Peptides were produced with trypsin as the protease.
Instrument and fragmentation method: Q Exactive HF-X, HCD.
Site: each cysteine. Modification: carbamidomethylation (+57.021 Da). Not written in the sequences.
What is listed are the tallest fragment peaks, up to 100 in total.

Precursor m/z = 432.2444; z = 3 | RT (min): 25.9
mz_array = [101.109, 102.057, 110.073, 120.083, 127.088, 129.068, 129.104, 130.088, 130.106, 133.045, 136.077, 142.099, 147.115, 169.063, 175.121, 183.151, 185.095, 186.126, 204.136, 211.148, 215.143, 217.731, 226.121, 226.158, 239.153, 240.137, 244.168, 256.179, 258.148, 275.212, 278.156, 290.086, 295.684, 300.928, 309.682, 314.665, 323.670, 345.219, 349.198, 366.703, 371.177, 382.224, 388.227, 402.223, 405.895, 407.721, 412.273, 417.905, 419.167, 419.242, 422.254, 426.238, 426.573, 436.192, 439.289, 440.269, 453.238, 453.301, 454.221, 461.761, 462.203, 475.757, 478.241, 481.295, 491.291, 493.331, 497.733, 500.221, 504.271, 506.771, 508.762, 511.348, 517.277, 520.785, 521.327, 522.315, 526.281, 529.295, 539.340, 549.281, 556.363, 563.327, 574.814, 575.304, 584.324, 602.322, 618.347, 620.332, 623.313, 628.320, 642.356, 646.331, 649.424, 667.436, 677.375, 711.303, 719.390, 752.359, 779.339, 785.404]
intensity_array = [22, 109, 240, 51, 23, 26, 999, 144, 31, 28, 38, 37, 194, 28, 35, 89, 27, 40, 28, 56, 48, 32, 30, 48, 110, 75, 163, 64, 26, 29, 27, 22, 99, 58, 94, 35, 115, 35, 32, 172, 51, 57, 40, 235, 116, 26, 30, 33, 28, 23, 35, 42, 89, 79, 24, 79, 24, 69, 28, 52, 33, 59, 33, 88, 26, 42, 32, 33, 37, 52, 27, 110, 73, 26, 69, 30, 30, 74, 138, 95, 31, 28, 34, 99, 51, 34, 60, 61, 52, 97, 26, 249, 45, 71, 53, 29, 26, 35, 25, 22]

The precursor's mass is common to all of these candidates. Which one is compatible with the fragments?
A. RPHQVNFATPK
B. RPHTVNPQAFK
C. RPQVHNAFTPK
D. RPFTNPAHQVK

RPQVHNAFTPK, choice C. Tally of matched b and y ions: 10 for A, 2 for B, 14 for C and 1 for D.

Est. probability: 0.99
Fragment assignments: y1 = 147.115, y2 = 244.168, y3 = 345.219, y5 = 563.327, y6 = 677.375, y7^2 = 407.721, b3 = 382.224, b4 = 481.295, b5 = 618.347, b5^2 = 309.682, b6^2 = 366.703, b7^2 = 402.223, b8^2 = 475.757, b9^2 = 526.281, b10^2 = 574.814, y1-H2O = 129.104, y1-NH3 = 130.088, y2-H2O = 226.158, b9-H2O^2 = 517.277, a4 = 453.301, precursor-H2O^3 = 426.238, precursor-NH3^3 = 426.573, imm K = 101.109, imm H = 110.073, imm F = 120.083, y1-H2O M+1 = 130.106